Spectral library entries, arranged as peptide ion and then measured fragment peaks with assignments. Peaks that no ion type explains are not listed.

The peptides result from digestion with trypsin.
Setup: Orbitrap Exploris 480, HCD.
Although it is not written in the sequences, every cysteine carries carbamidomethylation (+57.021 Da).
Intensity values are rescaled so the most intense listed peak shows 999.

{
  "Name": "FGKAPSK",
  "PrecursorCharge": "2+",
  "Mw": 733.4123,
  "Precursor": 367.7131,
  "peaks": {"120.080": [914, "immonium F"],"129.102": [999, "y1-H2O"],"130.086": [281, "y1-NH3"],"147.112": [435, "y1"],"177.102": [57, "a2"],"205.098": [46, "b2"],"294.179": [51, "y6^2"],"331.197": [130, "y3"],"359.201": [67, "precursor-NH3^2"],"386.214": [52, "b4-H2O"],"402.234": [82, "y4"],"404.228": [49, "b4"],"530.326": [45, "y5"],"587.351": [124, "y6"]}
}
Match probability: 0.98

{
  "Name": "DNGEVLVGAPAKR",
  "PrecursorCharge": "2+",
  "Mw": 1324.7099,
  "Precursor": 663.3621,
  "peaks": {"129.113": [166, "immonium R"],"175.118": [917, "y1"],"230.077": [269, "b2"],"287.100": [293, "b3"],"399.114": [269, "b4-NH3"],"416.140": [416, "b4"],"471.304": [203, "y4"],"498.184": [164, "b5-NH3"],"599.364": [999, "y6"],"698.430": [733, "y7"],"811.516": [773, "y8"],"910.586": [287, "y9"]}
}
Match probability: 0.99

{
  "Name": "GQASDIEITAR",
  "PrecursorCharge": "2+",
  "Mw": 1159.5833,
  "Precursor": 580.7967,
  "peaks": {"158.092": [168, "a2"],"169.060": [491, "b2-NH3"],"175.118": [575, "y1"],"186.087": [999, "b2"],"257.125": [195, "b3"],"460.288": [185, "y4"],"589.330": [342, "y5"],"702.413": [283, "y6"],"817.441": [309, "y7"],"904.470": [610, "y8"],"975.505": [827, "y9"]}
}
Match probability: 0.99

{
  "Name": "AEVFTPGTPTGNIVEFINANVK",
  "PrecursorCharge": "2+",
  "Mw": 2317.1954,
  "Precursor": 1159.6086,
  "peaks": {"120.080": [622, "immonium F"],"129.101": [312, "y1-H2O"],"147.112": [187, "y1"],"155.083": [160, "int(PG)"],"173.092": [151, "a2"],"201.086": [730, "b2"],"201.121": [173, "int(EV-CO)"],"228.132": [211, "int(NI)"],"229.117": [168, "int(EV)"],"247.143": [148, "int(VF)"],"249.122": [239, "int(FT)"],"256.127": [264, "int(TPG)"],"300.154": [737, "b3"],"330.180": [186, "int(VFT-H2O)"],"348.193": [139, "int(VFT)"],"357.176": [151, "int(TPGT)"],"447.220": [186, "b4"],"530.257": [201, "b5-H2O"],"545.303": [288, "y5"],"548.270": [225, "b5"],"658.377": [133, "y6"],"758.410": [261, "y14^2"],"785.377": [180, "b8-H2O"],"803.390": [136, "b8"],"805.455": [235, "y7"],"876.960": [162, "y17-H2O^2"],"885.966": [459, "y17^2"],"886.466": [608, "y17^2 iso1"],"934.495": [296, "y8"],"1033.566": [358, "y9"],"1317.712": [184, "y12"],"1515.806": [988, "y14"],"1753.922": [150, "y17-NH3"],"1770.937": [999, "y17"]}
}
Match probability: 0.99